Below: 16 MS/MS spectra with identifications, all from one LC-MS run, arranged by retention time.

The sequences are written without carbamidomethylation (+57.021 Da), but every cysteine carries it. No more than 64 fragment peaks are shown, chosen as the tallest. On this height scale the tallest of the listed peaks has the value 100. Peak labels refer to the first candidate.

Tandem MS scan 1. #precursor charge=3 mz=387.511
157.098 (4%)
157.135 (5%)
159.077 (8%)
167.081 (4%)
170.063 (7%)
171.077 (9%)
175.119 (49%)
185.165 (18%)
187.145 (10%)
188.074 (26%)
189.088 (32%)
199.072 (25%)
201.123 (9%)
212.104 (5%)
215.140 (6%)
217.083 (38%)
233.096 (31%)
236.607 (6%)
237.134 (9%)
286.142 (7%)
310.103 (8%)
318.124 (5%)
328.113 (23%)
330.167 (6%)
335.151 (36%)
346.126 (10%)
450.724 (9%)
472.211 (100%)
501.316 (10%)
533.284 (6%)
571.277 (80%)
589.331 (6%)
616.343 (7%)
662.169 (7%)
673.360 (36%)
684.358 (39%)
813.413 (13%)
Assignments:
- 175.119: y1 +R
- 335.151: y2 +C
- 472.211: y3 +H
- 236.607: y3(2+)
- 571.277: y4 +V
- 286.142: y4(2+)
- 684.358: y5 +I
- 813.413: y6 +E
- 450.724: y7(2+) +S
- 318.124: y2-17
- 233.096: a2
- 189.088: internal ES-28
- 199.072: internal ES-18
- 217.083: internal ES
- 237.134: internal VH
- 328.113: internal ESE-18
- 330.167: internal SEI
- 346.126: internal ESE
Rank 1: MESEIVHCR [confident, 99%]
Matched intensity: 73%; Source protein: Fucoxanthin chl a/c light-harvesting protein (Lhcr3, B8C2K6)

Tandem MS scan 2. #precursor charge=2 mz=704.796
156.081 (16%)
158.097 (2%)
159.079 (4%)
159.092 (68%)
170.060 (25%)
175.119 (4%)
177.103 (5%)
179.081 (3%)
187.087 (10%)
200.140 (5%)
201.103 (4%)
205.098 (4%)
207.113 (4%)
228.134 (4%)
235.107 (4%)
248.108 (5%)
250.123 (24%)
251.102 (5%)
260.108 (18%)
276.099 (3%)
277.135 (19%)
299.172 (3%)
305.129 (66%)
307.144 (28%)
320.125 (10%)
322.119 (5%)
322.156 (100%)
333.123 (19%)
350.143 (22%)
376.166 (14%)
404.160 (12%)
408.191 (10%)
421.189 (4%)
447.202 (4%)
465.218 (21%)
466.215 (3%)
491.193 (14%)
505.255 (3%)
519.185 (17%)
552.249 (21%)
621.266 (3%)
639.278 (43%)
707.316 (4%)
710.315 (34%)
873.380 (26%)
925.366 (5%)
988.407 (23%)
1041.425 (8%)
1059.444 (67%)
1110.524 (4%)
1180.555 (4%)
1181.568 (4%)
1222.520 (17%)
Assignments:
- 307.144: y2 +CK
- 408.191: y3 +T
- 465.218: y4 +G
- 552.249: y5 +S
- 639.278: y6 +S
- 710.315: y7 +A
- 873.380: y8 +Y
- 988.407: y9 +D
- 1059.444: y10 +A
- 421.189: b3 +WYA
- 447.202: y4-18
- 621.266: y6-18
- 1041.425: y10-18
- 322.156: a2
- 159.079: internal AS
- 207.113: internal YA-28
- 235.107: internal YA
- 159.092: W immonium
Rank 1: WYADYASSGTCK [confident, 99%]
Matched intensity: 55%

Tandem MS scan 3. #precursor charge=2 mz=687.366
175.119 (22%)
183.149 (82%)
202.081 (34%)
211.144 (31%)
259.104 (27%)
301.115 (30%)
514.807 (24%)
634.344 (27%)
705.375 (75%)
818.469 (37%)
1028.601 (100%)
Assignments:
- 634.344: y6
- 705.375: y7 +A
- 818.469: y8 +I
- 1028.601: y10 +PI
- 514.807: y10(2+)
- 202.081: b2 +SN
- 259.104: b3 +G
- 183.149: internal PI-28
- 211.144: internal PI
Rank 1: SNGSPIIASDLATK [probable, 90%]
Matched intensity: 90%; Source protein: Uncharacterized protein (THAPSDRAFT_263883, B8CA63)

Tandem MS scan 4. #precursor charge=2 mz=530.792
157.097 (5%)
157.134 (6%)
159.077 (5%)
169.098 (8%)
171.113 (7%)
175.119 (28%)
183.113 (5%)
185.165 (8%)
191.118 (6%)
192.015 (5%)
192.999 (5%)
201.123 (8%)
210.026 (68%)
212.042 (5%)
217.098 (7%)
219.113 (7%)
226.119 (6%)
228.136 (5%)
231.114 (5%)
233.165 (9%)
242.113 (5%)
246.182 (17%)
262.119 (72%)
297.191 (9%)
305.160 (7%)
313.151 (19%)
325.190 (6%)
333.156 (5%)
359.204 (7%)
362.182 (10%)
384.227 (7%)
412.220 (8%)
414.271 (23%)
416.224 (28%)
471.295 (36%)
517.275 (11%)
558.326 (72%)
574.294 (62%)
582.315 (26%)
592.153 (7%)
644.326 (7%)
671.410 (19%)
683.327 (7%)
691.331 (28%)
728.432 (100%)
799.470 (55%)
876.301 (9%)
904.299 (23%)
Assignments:
- 246.182: y2 +VK
- 414.271: y4 +PA
- 471.295: y5 +G
- 558.326: y6 +S
- 671.410: y7 +L
- 728.432: y8 +G
- 799.470: y9 +A
- 262.119: b3 +GGF
- 333.156: b4 +A
- 305.160: a4
- 169.098: internal PA
- 171.113: internal GL
- 183.113: internal LS-18
- 191.118: internal FA-28
- 201.123: internal LS
- 219.113: internal FA
- 226.119: internal GPA
- 242.113: internal SGP
- 313.151: internal SGPA
- 325.190: internal GPAV
Rank 1: GGFAGLSGPAVK [confident, 99%]
Matched intensity: 54%; Source protein: Dihydroorotate dehydrogenase (fumarate) (THAPSDRAFT_262575, B8C398)

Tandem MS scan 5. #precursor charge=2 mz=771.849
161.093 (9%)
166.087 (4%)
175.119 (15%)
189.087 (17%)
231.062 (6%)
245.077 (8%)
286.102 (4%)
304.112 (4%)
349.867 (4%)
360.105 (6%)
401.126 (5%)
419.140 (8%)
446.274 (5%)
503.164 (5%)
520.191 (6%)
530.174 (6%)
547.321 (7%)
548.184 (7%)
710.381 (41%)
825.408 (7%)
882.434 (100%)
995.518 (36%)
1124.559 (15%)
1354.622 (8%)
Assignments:
- 175.119: y1 +R
- 446.274: y4 +TGI
- 547.321: y5 +T
- 710.381: y6 +Y
- 825.408: y7 +D
- 882.434: y8 +G
- 995.518: y9 +I
- 1124.559: y10 +E
- 1354.622: y12 +DD
- 189.087: b2 +TS
- 304.112: b3 +D
- 419.140: b4 +D
- 548.184: b5 +E
- 286.102: b3-18
- 401.126: b4-18
- 530.174: b5-18
- 161.093: a2
- 520.191: a5
- 231.062: internal DD
- 245.077: internal DE
- 360.105: internal DDE
Rank 1: TSDDEIGDYTTGIR [confident, 99%]
Matched intensity: 96%; Source protein: Dihydroorotate dehydrogenase (quinone), mitochondrial (THAPSDRAFT_264316, B8CDH4)

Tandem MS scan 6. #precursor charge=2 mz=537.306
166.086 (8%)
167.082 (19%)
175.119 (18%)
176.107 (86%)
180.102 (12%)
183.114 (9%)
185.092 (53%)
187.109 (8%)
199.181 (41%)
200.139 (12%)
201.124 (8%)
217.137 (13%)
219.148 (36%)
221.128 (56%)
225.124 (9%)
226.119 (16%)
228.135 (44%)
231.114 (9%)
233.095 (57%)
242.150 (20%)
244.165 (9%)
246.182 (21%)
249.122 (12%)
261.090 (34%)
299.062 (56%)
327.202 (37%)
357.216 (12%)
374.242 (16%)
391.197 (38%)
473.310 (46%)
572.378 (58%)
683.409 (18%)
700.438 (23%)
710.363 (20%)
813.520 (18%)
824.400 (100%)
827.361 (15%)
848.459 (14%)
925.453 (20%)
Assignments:
- 246.182: y2 +VK
- 374.242: y3 +Q
- 473.310: y4 +V
- 572.378: y5 +V
- 700.438: y6 +Q
- 813.520: y7 +L
- 261.090: b2 +EM
- 357.216: y3-17
- 683.409: y6-17
- 233.095: a2
- 327.202: internal QVV
Rank 1: EMLQVVQVK [confident, 99%]
Matched intensity: 31%; Source protein: VTC domain-containing protein (THAPSDRAFT_43150, B8CGM0)

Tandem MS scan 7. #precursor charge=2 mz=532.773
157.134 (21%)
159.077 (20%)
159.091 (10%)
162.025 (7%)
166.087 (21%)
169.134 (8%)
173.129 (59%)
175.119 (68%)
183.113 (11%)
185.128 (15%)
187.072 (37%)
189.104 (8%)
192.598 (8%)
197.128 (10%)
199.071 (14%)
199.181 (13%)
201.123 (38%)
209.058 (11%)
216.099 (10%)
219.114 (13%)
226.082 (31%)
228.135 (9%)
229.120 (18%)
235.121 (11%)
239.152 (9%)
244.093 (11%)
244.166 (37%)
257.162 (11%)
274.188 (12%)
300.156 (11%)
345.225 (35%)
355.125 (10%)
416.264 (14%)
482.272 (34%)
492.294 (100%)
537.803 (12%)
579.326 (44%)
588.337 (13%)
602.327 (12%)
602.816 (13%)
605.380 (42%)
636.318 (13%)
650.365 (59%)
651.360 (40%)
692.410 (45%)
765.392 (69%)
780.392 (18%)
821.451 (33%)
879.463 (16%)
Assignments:
- 175.119: y1 +R
- 274.188: y2 +V
- 345.225: y3 +A
- 492.294: y4 +F
- 605.380: y5 +I
- 692.410: y6 +S
- 821.451: y7 +E
- 244.093: b2 +EN
- 257.162: y2-17
- 226.082: b2-18
- 355.125: b3-18
- 216.099: a2
Rank 1: ENESIFAVR [confident, 99%]
Matched intensity: 34%; Source protein: VPS9 domain-containing protein (THAPSDRAFT_22869, B8C3M4)

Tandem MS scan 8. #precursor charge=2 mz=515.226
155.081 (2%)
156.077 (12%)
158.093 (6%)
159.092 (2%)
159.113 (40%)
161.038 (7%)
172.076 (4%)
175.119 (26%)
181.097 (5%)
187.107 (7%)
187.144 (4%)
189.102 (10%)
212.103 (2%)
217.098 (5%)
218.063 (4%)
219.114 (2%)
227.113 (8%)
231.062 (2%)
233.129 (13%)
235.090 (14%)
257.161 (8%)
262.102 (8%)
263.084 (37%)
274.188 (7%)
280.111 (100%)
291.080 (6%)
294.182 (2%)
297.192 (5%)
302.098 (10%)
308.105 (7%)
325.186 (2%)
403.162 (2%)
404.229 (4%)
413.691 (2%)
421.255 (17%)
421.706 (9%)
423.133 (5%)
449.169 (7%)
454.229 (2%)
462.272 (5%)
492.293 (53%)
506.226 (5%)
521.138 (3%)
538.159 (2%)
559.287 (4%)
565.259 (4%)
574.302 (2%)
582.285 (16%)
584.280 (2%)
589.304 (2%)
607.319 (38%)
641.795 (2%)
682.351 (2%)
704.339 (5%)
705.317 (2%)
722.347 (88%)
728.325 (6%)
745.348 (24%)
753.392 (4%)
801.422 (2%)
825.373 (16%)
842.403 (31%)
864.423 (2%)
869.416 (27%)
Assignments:
- 175.119: y1 +R
- 274.188: y2 +V
- 421.255: y3 +F
- 492.293: y4 +A
- 607.319: y5 +D
- 722.347: y6 +D
- 869.416: y7 +F
- 308.105: b2 +CF
- 423.133: b3 +D
- 538.159: b4 +D
- 158.093: y1-17
- 257.161: y2-17
- 404.229: y3-17
- 589.304: y5-18
- 704.339: y6-18
- 705.317: y6-17
- 280.111: a2
- 506.226: prec-18(2+)
- 219.114: internal AF
- 231.062: internal DD
- 302.098: internal DDA
- 449.169: internal FDDA
Rank 1: CFDDAFVR [confident, 99%]
Matched intensity: 55%; Source protein: Chitin-binding type-1 domain-containing protein (THAPS_12594, B5YLV4)

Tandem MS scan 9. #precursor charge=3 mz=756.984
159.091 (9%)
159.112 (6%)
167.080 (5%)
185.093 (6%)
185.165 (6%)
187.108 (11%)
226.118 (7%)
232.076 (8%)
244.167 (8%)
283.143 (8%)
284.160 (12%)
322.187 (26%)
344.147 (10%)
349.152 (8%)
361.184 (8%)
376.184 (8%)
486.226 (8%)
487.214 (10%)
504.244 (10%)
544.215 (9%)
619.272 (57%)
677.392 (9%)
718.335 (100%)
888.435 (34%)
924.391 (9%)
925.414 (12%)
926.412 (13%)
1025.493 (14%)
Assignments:
- 376.184: y3 +NDK
- 504.244: y4 +Q
- 619.272: y5 +D
- 718.335: y6 +V
- 888.435: y8 +GI
- 486.226: y4-18
- 487.214: y4-17
- 232.076: internal CA
- 159.091: W immonium
Rank 1: WGEGYVCADGNGDGIVDQNDK [probable, 90%]
Matched intensity: 57%

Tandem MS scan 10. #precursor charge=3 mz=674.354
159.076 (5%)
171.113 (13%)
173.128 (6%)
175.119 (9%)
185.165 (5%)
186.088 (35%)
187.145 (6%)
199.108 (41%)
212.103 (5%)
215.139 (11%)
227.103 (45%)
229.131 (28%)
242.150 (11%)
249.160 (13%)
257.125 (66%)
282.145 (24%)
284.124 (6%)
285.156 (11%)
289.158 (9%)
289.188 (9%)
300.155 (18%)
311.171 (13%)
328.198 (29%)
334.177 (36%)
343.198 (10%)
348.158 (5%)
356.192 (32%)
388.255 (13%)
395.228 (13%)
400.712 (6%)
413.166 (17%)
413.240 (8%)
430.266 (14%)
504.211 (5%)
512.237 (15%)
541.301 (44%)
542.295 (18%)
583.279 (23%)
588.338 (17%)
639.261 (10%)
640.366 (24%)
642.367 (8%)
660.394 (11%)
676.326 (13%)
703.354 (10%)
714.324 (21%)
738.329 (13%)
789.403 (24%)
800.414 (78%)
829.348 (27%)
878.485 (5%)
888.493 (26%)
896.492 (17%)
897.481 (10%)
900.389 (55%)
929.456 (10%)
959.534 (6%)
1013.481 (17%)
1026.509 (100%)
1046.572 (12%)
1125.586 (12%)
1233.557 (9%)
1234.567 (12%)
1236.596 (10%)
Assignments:
- 289.188: y3 +AAK
- 388.255: y4 +V
- 588.338: y6 +AE
- 703.354: y7 +D
- 800.414: y8 +P
- 400.712: y8(2+)
- 929.456: y9 +E
- 1026.509: y10 +P
- 1125.586: y11 +V
- 186.088: b3 +AGG
- 257.125: b4 +A
- 356.192: b5 +V
- 896.492: b10
- 1236.596: y12-17
- 878.485: b10-18
- 229.131: a4
- 328.198: a5
- 242.150: internal VAA
- 282.145: internal PTT-18
- 284.124: internal PDA
- 285.156: internal GGAV
- 300.155: internal PTT
- 343.198: internal TLQ
- 413.166: internal EPDA
- 413.240: internal PTTL
- 512.237: internal PDAEV
- 541.301: internal PTTLQ
- 639.261: internal PEPDAE
- 640.366: internal PTTLQV
Rank 1: AGGAVPTTLQVPEPDAEVAAK [confident, 99%]
Matched intensity: 55%; Source protein: Nitrate/nitrite transporter (NRT2, B5YNF5)

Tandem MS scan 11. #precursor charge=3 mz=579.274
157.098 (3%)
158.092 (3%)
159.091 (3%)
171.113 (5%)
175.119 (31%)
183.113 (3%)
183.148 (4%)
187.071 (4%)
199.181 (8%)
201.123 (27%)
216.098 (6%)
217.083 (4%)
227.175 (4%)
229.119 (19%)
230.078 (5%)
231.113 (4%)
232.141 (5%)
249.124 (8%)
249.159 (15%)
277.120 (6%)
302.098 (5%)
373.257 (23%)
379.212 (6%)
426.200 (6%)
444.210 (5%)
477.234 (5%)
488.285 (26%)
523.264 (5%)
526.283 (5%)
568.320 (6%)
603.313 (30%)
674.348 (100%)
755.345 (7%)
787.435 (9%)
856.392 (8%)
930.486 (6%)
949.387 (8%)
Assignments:
- 175.119: y1 +R
- 373.257: y3 +VV
- 488.285: y4 +D
- 603.313: y5 +D
- 674.348: y6 +A
- 787.435: y7 +I
- 229.119: b2 +VE
- 444.210: b4 +SQ
- 949.387: b8
- 158.092: y1-17
- 426.200: b4-18
- 201.123: a2
- 187.071: internal AD
- 216.098: internal SQ
- 217.083: internal ES
- 230.078: internal ND
- 249.124: internal FE-28
- 277.120: internal FE
- 302.098: internal ADD
Rank 1: VESQFENDIADDVVR [confident, 99%]
Matched intensity: 76%; Source protein: Acetyl-coa carboxylase (ACC, B5YMF5)

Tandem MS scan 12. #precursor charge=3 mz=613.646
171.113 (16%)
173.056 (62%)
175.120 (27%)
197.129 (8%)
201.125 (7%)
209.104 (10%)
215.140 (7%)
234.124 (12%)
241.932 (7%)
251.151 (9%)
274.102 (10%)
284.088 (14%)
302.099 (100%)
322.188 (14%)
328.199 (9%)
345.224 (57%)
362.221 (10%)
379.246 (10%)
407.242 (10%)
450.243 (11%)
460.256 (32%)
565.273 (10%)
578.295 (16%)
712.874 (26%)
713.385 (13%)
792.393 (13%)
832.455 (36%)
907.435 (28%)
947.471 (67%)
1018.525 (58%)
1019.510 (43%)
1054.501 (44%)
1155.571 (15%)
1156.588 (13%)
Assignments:
- 175.120: y1 +R
- 345.224: y3 +LG
- 460.256: y4 +D
- 832.455: y8
- 947.471: y9 +D
- 1018.525: y10 +A
- 1155.571: y11 +H
- 578.295: y11(2+)
- 712.874: y14(2+) +GVL
- 173.056: b2 +DG
- 302.099: b3 +E
- 328.199: y3-17
- 284.088: b3-18
- 274.102: a3
- 171.113: internal IG
- 197.129: internal TL-18
- 209.104: internal HA
- 215.140: internal TL
- 251.151: internal LH
- 322.188: internal LHA
- 407.242: internal GVLH
Rank 1: DGEIGVLHADGTTLDLGR [confident, 99%]
Matched intensity: 73%; Source protein: Glutamine--fructose-6-phosphate aminotransferase [isomerizing] (THAPSDRAFT_39696, B8BVN5)

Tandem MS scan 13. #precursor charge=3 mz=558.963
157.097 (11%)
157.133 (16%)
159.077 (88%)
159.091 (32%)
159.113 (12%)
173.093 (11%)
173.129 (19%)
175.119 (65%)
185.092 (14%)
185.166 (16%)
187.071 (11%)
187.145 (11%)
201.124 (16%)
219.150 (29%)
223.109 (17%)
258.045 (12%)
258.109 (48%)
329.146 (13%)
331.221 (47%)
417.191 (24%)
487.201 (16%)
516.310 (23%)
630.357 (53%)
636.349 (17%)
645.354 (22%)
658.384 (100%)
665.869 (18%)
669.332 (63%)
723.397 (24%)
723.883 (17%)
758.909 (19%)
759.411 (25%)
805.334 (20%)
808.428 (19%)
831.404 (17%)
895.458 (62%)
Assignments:
- 175.119: y1 +R
- 331.221: y2 +R
- 630.357: y12(2+)
- 723.397: y14(2+) +DA
- 758.909: y15(2+) +A
- 159.077: b2 +SA
- 258.109: internal AAD
- 329.146: internal AADA
- 759.411: y15(2+) iso1
Rank 1: SAADAAISATSALVDRR [probable, 90%]
Matched intensity: 37%; Source protein: Uncharacterized protein (THAPSDRAFT_4946, B8C0R6)

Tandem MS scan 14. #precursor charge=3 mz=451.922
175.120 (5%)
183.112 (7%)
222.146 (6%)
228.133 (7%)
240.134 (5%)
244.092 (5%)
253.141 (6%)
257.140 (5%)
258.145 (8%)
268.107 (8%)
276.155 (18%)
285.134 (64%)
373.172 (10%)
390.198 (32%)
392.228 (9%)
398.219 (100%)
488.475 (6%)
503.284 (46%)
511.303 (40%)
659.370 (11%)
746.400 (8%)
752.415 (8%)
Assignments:
- 276.155: y2 +EK
- 390.198: y3 +N
- 503.284: y4 +L
- 659.370: y6 +GV
- 746.400: y7 +S
- 285.134: b2 +FH
- 398.219: b3 +L
- 511.303: b4 +L
- 752.415: b7 +PSG
- 258.145: y2-18
- 373.172: y3-17
- 257.140: a2
- 228.133: internal LN
- 244.092: internal NE
Rank 1: FHLLPSGVLNEK [confident, 99%]
Matched intensity: 87%; Source protein: Adenylosuccinate synthetase (PURA, B8C8Q6)

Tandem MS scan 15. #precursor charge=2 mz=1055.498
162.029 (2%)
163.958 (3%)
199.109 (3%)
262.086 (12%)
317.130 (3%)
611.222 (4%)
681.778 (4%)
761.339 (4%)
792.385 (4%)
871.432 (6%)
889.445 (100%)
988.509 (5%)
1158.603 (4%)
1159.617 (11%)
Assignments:
- 792.385: y8
- 889.445: y9 +P
- 988.509: y10 +V
- 1158.603: y12 +GL
- 262.086: b2 +NM[Oxidation]
- 611.222: b5 +EGY
- 871.432: y9-18
Rank 1: NM[Oxidation]EGYNNLGLVPPEGAGSFK [probable, 90%]
Matched intensity: 82%; Source protein: Uncharacterized protein (THAPSDRAFT_23960, B8C827)

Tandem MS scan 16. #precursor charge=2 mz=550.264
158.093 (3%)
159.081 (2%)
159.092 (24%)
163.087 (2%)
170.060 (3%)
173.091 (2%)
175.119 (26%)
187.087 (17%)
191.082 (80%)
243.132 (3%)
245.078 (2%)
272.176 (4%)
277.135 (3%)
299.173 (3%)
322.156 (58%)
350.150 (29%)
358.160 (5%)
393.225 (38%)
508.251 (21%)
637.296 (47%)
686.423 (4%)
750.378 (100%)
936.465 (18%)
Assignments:
- 175.119: y1 +R
- 393.225: y3 +FA
- 508.251: y4 +D
- 637.296: y5 +E
- 750.378: y6 +I
- 936.465: y7 +W
- 350.150: b2 +YW
- 158.093: y1-17
- 322.156: a2
- 243.132: internal IE
- 245.078: internal ED
- 358.160: internal IED
- 159.092: W immonium
Rank 1: YWIEDFAR [confident, 99%]
Matched intensity: 75%; Source protein: V-type proton ATPase subunit (VAT3, B8CC80)

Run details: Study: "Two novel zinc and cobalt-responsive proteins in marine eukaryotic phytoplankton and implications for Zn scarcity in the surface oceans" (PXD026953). The study asks how marine diatoms respond at the proteome level to scarce zinc and cobalt, and identifies two Zn/Co responsive proteins (ZCRP-A and ZCRP-B). In this dataset, Thalassiosira pseudonana cultures grown with added zinc (no cobalt) or with a range of added cobalt (no zinc) were analysed by label-free global proteomics. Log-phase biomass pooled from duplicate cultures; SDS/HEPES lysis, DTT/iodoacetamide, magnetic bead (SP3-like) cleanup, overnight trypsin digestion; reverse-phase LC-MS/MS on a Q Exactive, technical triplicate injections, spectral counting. Experimental condition: organism: Thalassiosira pseudonana; strain: CCMP1335; material: whole cells; treatment: cobalt added (no zinc); time: log phase; medium: EDTA-buffered trace metal seawater medium. Proteolysis: trypsin. What were the spectra measured on? Q Exactive.